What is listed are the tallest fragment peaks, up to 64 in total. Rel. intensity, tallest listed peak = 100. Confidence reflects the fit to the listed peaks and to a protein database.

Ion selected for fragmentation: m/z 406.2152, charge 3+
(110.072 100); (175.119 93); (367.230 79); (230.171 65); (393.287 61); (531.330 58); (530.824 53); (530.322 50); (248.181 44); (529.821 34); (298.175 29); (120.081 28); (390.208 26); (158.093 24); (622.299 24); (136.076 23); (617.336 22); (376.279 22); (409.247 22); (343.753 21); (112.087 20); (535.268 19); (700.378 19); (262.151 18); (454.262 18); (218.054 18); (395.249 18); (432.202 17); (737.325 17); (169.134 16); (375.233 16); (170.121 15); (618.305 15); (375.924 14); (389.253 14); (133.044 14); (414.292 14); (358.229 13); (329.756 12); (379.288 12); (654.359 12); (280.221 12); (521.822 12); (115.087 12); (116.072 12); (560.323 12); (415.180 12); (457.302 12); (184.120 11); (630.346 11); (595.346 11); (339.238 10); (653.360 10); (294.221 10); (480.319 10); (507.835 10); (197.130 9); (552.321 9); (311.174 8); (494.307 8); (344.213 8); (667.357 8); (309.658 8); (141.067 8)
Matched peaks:
y1 175.119
y2 262.151
y3 375.233
y4 535.268
y5 622.299
y6 737.325
b1 367.230
b1^2+ 184.120
b2 480.319
b3 595.346
b3^2+ 298.175
y1-NH3 158.093
a1 339.238
immonium H 110.072
immonium R-NH3 112.087
immonium C(cam) 133.044
intact tag 230.171
Candidates:
  [TMT6plex]-HLDSC[Carbamidomethyl]LSR (99%)
Elemental formula: C47[13C]4H86N15[15N]O16S
Theoretical neutral mass: 1215.6233 Da
Mass error: +0.4 ppm
Matched intensity: 39%
Measured neutral mass: 1215.624 Da
Stretches of unproven order: none

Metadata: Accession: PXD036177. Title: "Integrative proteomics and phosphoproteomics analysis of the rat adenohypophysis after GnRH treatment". The analysed material came from Rattus norvegicus. Experimental condition: material: adenohypophysis; multiplexed conditions: negative control and GnRH (gonadorelin) treated. Digested with trypsin. Spectra were acquired by HCD fragmentation; the instrument was Q Exactive HF.